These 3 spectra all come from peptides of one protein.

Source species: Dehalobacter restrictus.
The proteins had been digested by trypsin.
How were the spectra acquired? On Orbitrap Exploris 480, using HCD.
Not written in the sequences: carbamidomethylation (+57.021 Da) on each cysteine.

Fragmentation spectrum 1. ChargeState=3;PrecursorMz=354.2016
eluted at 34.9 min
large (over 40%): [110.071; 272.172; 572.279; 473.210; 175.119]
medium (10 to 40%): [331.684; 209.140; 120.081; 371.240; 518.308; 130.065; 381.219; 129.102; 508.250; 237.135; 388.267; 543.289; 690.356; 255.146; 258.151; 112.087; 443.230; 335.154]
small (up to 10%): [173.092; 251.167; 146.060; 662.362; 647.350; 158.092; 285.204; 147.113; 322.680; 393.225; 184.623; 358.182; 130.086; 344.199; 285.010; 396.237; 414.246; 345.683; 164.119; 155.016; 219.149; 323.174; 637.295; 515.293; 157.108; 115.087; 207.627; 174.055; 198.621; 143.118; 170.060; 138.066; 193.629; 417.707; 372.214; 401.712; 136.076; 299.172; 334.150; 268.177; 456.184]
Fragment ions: [(175.119, "y1"), (272.172, "y2"), (371.240, "y3"), (518.308, "y4"), (647.350, "y5"), (285.204, "b2"), (414.246, "b3"), (207.627, "b3++"), (543.289, "b4"), (690.356, "b5"), (345.683, "b5++"), (157.108, "y1-H2O"), (158.092, "y1-NH3"), (255.146, "y2-NH3"), (268.177, "b2-NH3"), (396.237, "b3-H2O"), (198.621, "b3-H2O++"), (515.293, "a4"), (662.362, "a5"), (344.199, "int(FVP)"), (112.087, "Imm-R-NH3"), (120.081, "Imm-F")]
Match: RKEEFVPR (99%)

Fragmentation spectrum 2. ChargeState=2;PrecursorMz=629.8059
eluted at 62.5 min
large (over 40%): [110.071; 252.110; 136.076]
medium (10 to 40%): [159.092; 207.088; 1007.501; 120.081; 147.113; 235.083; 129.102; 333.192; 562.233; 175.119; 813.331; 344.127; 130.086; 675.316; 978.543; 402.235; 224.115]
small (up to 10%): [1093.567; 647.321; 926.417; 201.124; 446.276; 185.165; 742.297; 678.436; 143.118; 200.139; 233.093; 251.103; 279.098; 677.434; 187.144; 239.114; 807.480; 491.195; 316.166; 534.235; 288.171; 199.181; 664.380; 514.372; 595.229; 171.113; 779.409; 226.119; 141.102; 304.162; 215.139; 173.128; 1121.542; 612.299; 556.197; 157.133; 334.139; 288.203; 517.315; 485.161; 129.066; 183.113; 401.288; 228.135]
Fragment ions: [(147.113, "y1"), (333.192, "y2"), (446.276, "y3"), (517.315, "y4"), (664.380, "y5"), (779.409, "y6"), (1007.501, "y8"), (1121.542, "y9"), (252.110, "b2"), (595.229, "b5"), (742.297, "b6"), (813.331, "b7"), (926.417, "b8"), (129.102, "y1-H2O"), (130.086, "y1-NH3"), (316.166, "y2-NH3"), (235.083, "b2-NH3"), (224.115, "a2"), (334.139, "int(DFA)"), (344.127, "int(PMD)"), (491.195, "int(PMDF)"), (562.233, "int(PMDFA)"), (675.316, "int(PMDFAL)"), (110.071, "Imm-H"), (120.081, "Imm-F"), (159.092, "Imm-W")]
Match: HNPMDFALWK (99%)

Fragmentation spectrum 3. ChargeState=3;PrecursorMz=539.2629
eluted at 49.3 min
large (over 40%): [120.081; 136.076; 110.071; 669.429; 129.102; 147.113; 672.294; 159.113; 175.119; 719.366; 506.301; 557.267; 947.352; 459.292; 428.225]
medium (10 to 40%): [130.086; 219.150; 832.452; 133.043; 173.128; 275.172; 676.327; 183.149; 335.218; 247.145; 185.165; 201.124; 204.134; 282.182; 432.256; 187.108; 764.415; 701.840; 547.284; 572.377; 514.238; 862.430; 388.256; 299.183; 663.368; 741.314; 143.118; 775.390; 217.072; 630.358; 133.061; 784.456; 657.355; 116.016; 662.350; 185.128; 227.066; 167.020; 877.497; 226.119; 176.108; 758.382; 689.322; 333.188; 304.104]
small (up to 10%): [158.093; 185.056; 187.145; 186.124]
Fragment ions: [(147.113, "y1"), (204.134, "y2"), (275.172, "y3"), (388.256, "y4"), (459.292, "y5"), (572.377, "y6"), (669.429, "y7"), (335.218, "y7++"), (784.456, "y8"), (299.183, "b3"), (428.225, "b4"), (557.267, "b5"), (672.294, "b6"), (947.352, "b8"), (129.102, "y1-H2O"), (130.086, "y1-NH3"), (186.124, "y2-H2O"), (187.108, "y2-NH3"), (282.182, "int(PIA)"), (133.043, "Imm-C(cam)")]
Match: RAAEEDCDPIALAGK (99%)

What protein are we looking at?
Cysteine--tRNA ligase (cysS, A0A857DGE8).

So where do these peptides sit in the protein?
RKEEFVPR (12-19), RAAEEDCDPIALAGK (78-92), HNPMDFALWK (176-185).

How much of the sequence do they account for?
Of 487 residues, they cover 33 (7%).